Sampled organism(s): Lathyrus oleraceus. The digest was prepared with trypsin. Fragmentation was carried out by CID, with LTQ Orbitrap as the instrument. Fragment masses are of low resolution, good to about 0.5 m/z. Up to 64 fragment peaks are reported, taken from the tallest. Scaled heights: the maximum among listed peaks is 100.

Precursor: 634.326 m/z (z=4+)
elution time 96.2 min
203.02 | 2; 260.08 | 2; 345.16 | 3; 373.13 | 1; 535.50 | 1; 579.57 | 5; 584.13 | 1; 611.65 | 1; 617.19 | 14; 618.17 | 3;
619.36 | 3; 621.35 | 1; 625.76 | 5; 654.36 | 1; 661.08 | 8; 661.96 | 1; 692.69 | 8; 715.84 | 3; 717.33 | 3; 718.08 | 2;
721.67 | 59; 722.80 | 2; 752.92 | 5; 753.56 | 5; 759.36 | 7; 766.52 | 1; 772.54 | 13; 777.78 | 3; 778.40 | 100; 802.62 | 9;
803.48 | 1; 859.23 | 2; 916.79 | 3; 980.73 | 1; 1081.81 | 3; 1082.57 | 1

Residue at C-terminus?
Arginine, i.e. R.

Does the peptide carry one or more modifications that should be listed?
None to report.

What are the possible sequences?
AMGLSDQDIVALSGGHTIGAAHKER, 99%

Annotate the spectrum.
b3 = 260.08, a4 = 345.16, y12^2+ = 617.19, y13^2+ = 661.08, y20^3+ = 692.69, y14^2+ = 717.33, y21^3+ = 721.67, y15^2+ = 752.92, y22^3+ = 759.36, y23-NH3^3+ or y23-H2O^3+ = 772.54, y23^3+ = 778.40, y16^2+ = 802.62, y18^2+ = 916.79, y21^2+ = 1081.81

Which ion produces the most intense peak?
mz=778.40; ion=y23^3+; description=the last 23 residues (GLSDQDIVALSGGHTIGAAHKER), charge 3+

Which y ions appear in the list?
y12, y13, y14, y15, y16, y18, y20, y21, y22 and y23.

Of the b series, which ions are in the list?
b3.